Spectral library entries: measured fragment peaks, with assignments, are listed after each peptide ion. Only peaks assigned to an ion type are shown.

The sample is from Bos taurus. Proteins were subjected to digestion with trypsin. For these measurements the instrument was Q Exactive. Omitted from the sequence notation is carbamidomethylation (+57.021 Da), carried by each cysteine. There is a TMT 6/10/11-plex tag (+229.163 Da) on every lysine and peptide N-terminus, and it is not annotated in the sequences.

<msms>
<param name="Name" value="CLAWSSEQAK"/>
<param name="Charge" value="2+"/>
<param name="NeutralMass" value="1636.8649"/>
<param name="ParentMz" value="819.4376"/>
<mz_values>133.043 159.092 230.170 362.206 376.275 390.201 447.313 475.289 503.284 546.325 558.348 574.322 575.370 704.414 732.403 760.401 791.445 810.436 810.934 847.435 860.466 861.450 878.479 916.462 934.472 1063.508 1064.553 1135.595 1163.576 1191.560 1248.683 1262.599</mz_values>
<intensity_values>4 4 100 20 43 48 20 11 30 6 4 46 12 7 8 15 15 7 8 9 2 2 26 3 6 9 20 15 3 9 8 6</intensity_values>
<assignment>"C(cam) immonium" "W immonium" "intact tag" "a1" "y1" "b1" "y2" "a2" "b2" "a3" "y3-NH3" "b3" "y3" "y4" "a4" "b4" "y5" "precursor-H2O++" "precursor-NH3++" "b5" "y6-H2O" "y6-NH3" "y6" "b6-H2O" "b6" "b7" "y7" "y8" "a8" "b8" "y9" "b9"</assignment>
</msms>
Reliability: secure, 99%

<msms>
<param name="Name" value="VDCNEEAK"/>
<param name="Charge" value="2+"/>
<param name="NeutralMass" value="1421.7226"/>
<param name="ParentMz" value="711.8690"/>
<mz_values>102.055 230.170 301.244 329.239 376.275 444.265 447.311 576.363 604.297 687.376 702.859 703.366 705.393 718.334 847.381 948.423 962.430 976.428 979.477 1047.449 1094.500</mz_values>
<intensity_values>2 100 17 17 19 31 19 9 3 2 10 12 4 6 12 3 2 9 11 6 13</intensity_values>
<assignment>"E immonium" "intact tag" "a1" "b1" "y1" "b2" "y2" "y3" "b3" "y4-H2O" "precursor-H2O++" "precursor-NH3++" "y4" "b4" "b5" "a6" "y6-NH3" "b6" "y6" "b7" "y7"</assignment>
</msms>
Reliability: secure, 99%